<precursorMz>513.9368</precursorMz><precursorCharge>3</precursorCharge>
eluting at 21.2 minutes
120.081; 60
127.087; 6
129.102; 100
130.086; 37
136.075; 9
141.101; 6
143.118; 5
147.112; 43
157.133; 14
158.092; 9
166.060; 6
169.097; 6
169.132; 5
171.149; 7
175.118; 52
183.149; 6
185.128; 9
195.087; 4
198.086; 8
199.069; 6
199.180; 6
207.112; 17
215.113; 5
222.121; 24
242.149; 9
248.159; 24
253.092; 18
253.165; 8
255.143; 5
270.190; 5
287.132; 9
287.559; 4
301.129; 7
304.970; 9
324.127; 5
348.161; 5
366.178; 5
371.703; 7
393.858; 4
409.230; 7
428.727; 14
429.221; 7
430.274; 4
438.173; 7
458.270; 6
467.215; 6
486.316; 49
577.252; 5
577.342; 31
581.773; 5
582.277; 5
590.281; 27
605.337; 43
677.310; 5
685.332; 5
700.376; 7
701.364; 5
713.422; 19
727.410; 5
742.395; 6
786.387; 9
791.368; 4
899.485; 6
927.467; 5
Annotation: y1 at 147.112; y2 at 248.159; b2 at 270.190; b4 at 458.270; b5 at 605.337; b6 at 742.395; b6++ at 371.703; b7++ at 428.727; b8 at 927.467; b10++ at 590.281; y1-H2O at 129.102; y1-NH3 at 130.086; b2-NH3 at 253.165; b2-NH3++ at 127.087; b10-NH3++ at 581.773; a4 at 430.274; a5 at 577.342; a8 at 899.485; internal AHD at 324.127; internal HDL at 366.178; internal NAHD at 438.173; imm. F at 120.081; b10-NH3++ M+1 at 582.277
Proposed sequence: RLTSFHNAHDLTK 0.99
Modified residues: none
Formula: C67H106N22O20
Theoretical neutral mass: 1538.7954 Da
Intensity explained: 53%
Cleavages seen: 9 of 12
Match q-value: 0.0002
Protein match: Cohesin subunit SA-1 (Stag1, Q9D3E6)
Location: 697-709
Organism: Mus musculus
Measured neutral mass: 1538.789 Da
Order taken from the database: R1-L2, T3-S4, H9-D10

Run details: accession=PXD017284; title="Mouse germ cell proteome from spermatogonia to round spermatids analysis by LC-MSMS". Sample species: Mus musculus. Experimental condition: material: male germ cells; fraction: fraction 4. Protein cleavage by trypsin. Acquisition: HCD on Q Exactive HF.